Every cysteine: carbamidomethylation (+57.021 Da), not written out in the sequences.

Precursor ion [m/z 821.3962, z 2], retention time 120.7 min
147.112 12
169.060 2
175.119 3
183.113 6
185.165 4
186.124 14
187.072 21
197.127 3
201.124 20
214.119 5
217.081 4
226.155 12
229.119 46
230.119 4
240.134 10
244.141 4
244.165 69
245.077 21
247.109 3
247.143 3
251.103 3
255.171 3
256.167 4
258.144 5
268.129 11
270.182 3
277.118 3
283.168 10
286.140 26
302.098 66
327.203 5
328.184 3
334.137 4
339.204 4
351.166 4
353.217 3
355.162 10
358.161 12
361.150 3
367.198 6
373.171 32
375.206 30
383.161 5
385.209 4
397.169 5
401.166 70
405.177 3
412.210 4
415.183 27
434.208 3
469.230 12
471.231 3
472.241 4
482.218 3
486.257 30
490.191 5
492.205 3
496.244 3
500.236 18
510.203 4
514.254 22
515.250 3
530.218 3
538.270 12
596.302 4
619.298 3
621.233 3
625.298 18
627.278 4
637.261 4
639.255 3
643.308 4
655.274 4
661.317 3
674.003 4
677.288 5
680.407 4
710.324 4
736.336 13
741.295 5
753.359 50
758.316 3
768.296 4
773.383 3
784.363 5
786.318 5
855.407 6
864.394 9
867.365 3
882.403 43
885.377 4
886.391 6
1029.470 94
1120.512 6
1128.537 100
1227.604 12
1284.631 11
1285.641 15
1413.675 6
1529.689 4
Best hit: IDEGVVFEGASYMPK (confident)
Mods: none
Formula: C74H112N16O24S
Calculated monoisotopic mass: 1640.7756 Da
Precursor error: +1.4 ppm
Share of listed intensity explained: 74%
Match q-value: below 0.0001
Neutral mass: 1640.778 Da
Residues the ladder does not order: I1-D2, G9-A10
Annotation:
147.112 → y1
169.060 → int(EG-H2O)
187.072 → int(EG)
201.124 → a2
217.081 → int(DE-CO)
226.155 → y2-H2O
229.119 → b2
230.119 → b2 13C
244.165 → y2
245.077 → int(DE)
247.143 → int(VF)
251.103 → int(SY)
256.167 → int(GVV)
268.129 → int(EGV-H2O)
277.118 → int(FE)
286.140 → int(EGV)
302.098 → int(DEG)
334.137 → int(FEG)
358.161 → b3
375.206 → y3
385.209 → int(EGVV)
397.169 → b4-H2O
401.166 → int(DEGV)
405.177 → int(FEGA)
415.183 → b4
486.257 → a5
496.244 → b5-H2O
514.254 → b5
538.270 → y4
625.298 → y5
736.336 → y7-NH3
753.359 → y7
864.394 → y8-H2O
882.403 → y8
1029.470 → y9
1128.537 → y10
1227.604 → y11
1284.631 → y12
1285.641 → y12 13C
1413.675 → y13

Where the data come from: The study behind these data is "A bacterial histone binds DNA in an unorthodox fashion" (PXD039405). Sample conditions: organism: Bdellovibrio bacteriovorus; material: cells; extract: whole cell extract; method: Q Exactive, HCD, 120 min gradient. Protease used: trypsin. Tandem mass spectra were obtained by HCD.